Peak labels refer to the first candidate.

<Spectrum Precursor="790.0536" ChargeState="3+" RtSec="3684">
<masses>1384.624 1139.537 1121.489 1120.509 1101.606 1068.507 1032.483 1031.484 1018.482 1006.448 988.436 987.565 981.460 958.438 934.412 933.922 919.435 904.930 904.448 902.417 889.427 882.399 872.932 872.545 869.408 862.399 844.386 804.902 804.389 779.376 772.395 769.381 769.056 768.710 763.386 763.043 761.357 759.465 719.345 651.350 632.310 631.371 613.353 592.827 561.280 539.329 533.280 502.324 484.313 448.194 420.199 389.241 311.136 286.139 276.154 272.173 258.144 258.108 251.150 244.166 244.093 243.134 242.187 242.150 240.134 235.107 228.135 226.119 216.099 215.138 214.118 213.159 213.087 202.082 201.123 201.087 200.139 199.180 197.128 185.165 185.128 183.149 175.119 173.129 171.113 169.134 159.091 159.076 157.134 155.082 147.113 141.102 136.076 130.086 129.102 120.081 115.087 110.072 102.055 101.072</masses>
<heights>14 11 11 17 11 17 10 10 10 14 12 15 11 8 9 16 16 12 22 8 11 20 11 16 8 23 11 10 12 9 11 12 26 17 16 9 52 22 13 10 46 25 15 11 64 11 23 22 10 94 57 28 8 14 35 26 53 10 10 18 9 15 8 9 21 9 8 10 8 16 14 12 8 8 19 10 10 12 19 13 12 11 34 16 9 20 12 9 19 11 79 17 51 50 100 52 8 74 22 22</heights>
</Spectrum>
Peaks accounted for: {"147.113": "y1 +K", "276.154": "y2 +E", "389.241": "y3 +L", "502.324": "y4 +L", "631.371": "y5 +E", "759.465": "y6 +K", "872.545": "y7 +L", "987.565": "y8 +D", "1101.606": "y9 +N", "804.389": "y14^2", "904.448": "y16^2 +AE", "311.136": "b3 +(pyro)-QAQ", "448.194": "b4 +H", "561.280": "b5 +L", "632.310": "b6 +A", "761.357": "b7 +E", "862.399": "b8 +T", "919.435": "b9 +G", "1006.448": "b10 +S", "1120.509": "b11 +N", "869.408": "b16^2", "933.922": "b17^2 +E", "129.102": "y1-H2O", "130.086": "y1-NH3", "258.144": "y2-H2O", "484.313": "y4-H2O", "613.353": "y5-H2O", "844.386": "b8-H2O", "902.417": "b9-NH3", "988.436": "b10-H2O", "981.460": "b18-H2O^2", "155.082": "a2", "420.199": "a4", "533.280": "a5", "157.134": "int. LA-CO", "159.076": "int. TG", "185.128": "int. LA", "201.087": "int. AE", "202.082": "int. SN", "215.138": "int. EL-CO", "242.187": "int. LK", "243.134": "int. EL", "251.150": "int. HL", "101.072": "imm. Q", "102.055": "imm. E", "110.072": "imm. H"}
Possible identities: {"(pyro)-QAQHLAETGSNM(ox)NDLKELLEK": "99%"}
Mods: cyclisation to pyroglutamate on the N-terminus and oxidation on M12 | Calculated mass: 2367.1376 Da | Share of listed intensity explained: 61% | Bond coverage: 18 of 20 | From protein: Superkiller complex protein 3 (SKIC3, Q6PGP7) | Organism: Homo sapiens

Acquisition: Sample origin: Homo sapiens. Sample details: strain: VCaP; material: prostate cancer cell line. The proteins were cleaved with trypsin. Setup: Q Exactive Plus, HCD.